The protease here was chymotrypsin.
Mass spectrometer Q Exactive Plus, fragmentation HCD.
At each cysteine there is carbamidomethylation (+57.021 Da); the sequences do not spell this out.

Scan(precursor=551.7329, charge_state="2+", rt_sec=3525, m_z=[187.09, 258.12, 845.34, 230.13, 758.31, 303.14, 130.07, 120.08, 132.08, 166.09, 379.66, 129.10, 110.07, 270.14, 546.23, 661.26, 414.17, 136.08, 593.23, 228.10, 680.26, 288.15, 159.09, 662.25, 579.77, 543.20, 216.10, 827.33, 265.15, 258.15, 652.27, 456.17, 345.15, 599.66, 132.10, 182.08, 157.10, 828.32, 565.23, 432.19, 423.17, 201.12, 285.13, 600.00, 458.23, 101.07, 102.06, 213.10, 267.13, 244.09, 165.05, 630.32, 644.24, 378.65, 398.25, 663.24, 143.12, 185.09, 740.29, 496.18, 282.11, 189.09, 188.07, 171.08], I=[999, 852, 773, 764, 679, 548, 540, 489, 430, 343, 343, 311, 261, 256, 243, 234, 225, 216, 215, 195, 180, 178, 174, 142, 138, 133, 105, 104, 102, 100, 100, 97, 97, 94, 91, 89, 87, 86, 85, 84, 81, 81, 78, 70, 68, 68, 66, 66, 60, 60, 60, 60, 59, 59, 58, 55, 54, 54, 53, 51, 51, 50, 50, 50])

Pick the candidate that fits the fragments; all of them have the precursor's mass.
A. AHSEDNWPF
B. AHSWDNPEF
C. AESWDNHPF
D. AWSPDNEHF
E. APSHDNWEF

D = AWSPDNEHF. Count the b and y ions that match: 1 for A, 1 for B, 1 for C, 11 for D and 1 for E.

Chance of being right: 0.99
Peak assignments:
| m/z | ion |
|---|---|
| 102.06 | Imm-E |
| 110.07 | Imm-H |
| 120.08 | Imm-F |
| 157.10 | internal SP-CO |
| 159.09 | Imm-W |
| 166.09 | y1 |
| 185.09 | internal SP |
| 216.10 | internal NE-CO |
| 230.13 | a2 |
| 244.09 | internal NE |
| 258.12 | b2 |
| 285.13 | y2-H2O |
| 303.14 | y2 |
| 345.15 | b3 |
| 379.66 | y6(2+) |
| 423.17 | y7(2+) |
| 432.19 | y3 |
| 456.17 | internal PDNE |
| 496.18 | internal DNEH |
| 546.23 | y4 |
| 593.23 | internal PDNEH |
| 644.24 | y5-NH3 |
| 661.26 | y5 |
| 758.31 | y6 |
| 827.33 | y7-H2O |
| 828.32 | y7-NH3 |
| 845.34 | y7 |